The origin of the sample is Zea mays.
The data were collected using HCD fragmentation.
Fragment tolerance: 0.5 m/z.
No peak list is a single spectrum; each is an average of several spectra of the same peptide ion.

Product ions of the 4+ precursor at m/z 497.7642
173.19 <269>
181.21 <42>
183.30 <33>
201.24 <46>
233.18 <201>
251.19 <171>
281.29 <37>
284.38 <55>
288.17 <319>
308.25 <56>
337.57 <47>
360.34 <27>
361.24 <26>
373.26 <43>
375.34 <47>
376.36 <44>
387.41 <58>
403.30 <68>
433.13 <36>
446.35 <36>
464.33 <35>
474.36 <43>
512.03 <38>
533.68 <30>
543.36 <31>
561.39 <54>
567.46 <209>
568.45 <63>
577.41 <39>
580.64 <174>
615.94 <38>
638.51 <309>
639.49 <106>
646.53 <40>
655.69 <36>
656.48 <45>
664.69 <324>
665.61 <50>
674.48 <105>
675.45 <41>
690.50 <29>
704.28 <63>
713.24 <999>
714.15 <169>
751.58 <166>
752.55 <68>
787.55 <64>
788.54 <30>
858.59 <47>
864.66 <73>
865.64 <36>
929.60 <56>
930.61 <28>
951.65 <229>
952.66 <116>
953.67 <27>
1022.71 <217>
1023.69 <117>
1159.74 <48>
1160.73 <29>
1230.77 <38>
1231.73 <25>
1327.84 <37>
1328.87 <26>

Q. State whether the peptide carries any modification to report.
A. The answer is no.

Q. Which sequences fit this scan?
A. YDGDLPPAHASLLAAHLAR
Assignment confidence: 0.99

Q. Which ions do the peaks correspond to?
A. 251.19 a2+; 284.38 y5++; 308.25 a3+; 512.03 y10++; 567.46 y5+; 568.45 y5+ isotope; 580.64 y11++; 615.94 y12++; 638.51 y6+; 639.49 y6+ isotope; 664.69 y13++; 713.24 y14++; 751.58 y7+; 752.55 y7+ isotope; 864.66 y8+; 865.64 y8+ isotope; 951.65 y9+; 952.66 y9+ isotope; 1022.71 y10+; 1023.69 y10+ isotope; 1159.74 y11+; 1160.73 y11+ isotope; 1230.77 y12+; 1231.73 y12+ isotope; 1327.84 y13+; 1328.87 y13+ isotope

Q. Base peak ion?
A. The identity of the m/z 713.24 peak is y14++: the last 14 residues (PPAHASLLAAHLAR), charge 2+.

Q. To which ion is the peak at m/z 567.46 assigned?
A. The peak at m/z 567.46 comes from y5+, that is, the last 5 residues (AHLAR), charge 1+.